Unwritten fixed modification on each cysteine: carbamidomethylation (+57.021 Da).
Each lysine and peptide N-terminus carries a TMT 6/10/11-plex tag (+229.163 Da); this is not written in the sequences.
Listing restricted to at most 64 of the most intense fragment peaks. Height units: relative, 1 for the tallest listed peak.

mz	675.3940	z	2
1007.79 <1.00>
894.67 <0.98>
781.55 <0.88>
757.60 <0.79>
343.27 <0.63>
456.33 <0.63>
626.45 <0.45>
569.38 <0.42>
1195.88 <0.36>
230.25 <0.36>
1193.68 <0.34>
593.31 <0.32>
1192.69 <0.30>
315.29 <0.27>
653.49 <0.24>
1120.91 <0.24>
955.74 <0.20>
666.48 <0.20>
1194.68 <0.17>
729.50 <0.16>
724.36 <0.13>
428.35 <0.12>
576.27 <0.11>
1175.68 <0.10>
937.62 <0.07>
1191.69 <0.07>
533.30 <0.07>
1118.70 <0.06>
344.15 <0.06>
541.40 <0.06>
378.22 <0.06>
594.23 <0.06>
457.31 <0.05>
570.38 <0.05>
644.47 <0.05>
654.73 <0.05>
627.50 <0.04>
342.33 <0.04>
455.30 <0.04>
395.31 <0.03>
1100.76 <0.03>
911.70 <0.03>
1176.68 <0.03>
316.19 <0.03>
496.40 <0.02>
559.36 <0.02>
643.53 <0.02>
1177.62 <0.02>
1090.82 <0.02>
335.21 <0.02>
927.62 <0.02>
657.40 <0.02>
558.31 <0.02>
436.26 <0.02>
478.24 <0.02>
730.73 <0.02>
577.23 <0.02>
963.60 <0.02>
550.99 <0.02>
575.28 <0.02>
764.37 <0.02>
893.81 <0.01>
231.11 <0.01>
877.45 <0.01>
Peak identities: a1 315.29, b1 343.27, y3-17 378.22, y3 395.31, a2 428.35, b2 456.33, b2 isotope 457.31, y4 496.40, a3 541.40, b3 569.38, b3 isotope 570.38, y5-18 575.28, y5-17 576.27, y5-17 isotope 577.23, y5 593.31, y5 isotope 594.23, b4 626.45, b4 isotope 627.50, parent-18(2+) 666.48, y6 724.36, a5 729.50, b5 757.60, y7 781.55, b7-18 937.62, b7 955.74, b8-18 1100.76, b8 1118.70, b9 1175.68, b9 isotope 1176.68
Possible identities: {"LILGMPTYGR": "very high"}
Modifications: only the fixed ones
Elemental formula: C59[13C]4H105N14[15N]O15S
Calculated monoisotopic mass: 1348.7740 Da
Precursor error: -0.4 ppm
Explained intensity: 56%
Cleavages seen: 9 of 9
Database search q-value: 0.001
Protein's organism: Homo sapiens
Precursor neutral mass: 1348.773 Da
Residues whose order the peaks leave open: none

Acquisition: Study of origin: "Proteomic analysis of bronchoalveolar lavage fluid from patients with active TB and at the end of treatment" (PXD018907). Sampled organism(s): Homo sapiens. Recorded for this sample: material: bronchoalveolar lavage fluid supernatant; mixed groups: active TB pretreatment and end of treatment in one TMT set; extract: albumin and IgG depleted, C18 StageTip fractionated peptides; fraction: fraction 9. Proteolytic enzyme: trypsin. Note that the data were acquired on Orbitrap Fusion Lumos with CID fragmentation. Fragment tolerance: 0.5 m/z.